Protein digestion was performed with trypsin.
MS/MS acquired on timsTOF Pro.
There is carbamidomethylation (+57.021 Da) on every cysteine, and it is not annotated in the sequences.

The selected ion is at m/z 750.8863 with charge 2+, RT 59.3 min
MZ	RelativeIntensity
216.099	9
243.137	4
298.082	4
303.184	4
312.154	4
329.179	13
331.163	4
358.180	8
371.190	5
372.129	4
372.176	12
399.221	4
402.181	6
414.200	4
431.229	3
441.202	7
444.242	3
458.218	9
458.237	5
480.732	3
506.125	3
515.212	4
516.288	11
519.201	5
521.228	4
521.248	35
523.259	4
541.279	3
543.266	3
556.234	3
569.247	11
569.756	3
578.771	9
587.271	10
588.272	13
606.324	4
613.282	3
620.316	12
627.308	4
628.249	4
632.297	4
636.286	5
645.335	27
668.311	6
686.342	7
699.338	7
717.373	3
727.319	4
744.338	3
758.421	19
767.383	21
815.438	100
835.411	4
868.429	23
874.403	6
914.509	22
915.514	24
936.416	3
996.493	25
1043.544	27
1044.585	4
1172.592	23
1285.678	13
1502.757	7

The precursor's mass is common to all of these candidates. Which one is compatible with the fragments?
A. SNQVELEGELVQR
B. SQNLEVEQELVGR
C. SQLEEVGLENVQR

Candidate C. Counting the matched b and y ions gives 1 for A, 2 for B and 14 for C.

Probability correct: 0.99
Assignments: 216.099 (b2), 243.137 (int LE), 303.184 (y2), 312.154 (b3-17), 329.179 (b3), 372.176 (int LEE), 399.221 (y7-18^2+), 414.200 (int GLEN), 441.202 (b4-17), 458.218 (b4), 516.288 (y4), 587.271 (b5), 645.335 (y5), 686.342 (b6), 758.421 (y6), 815.438 (y7), 914.509 (y8), 915.514 (y8 M+1), 1043.544 (y9), 1172.592 (y10), 1285.678 (y11)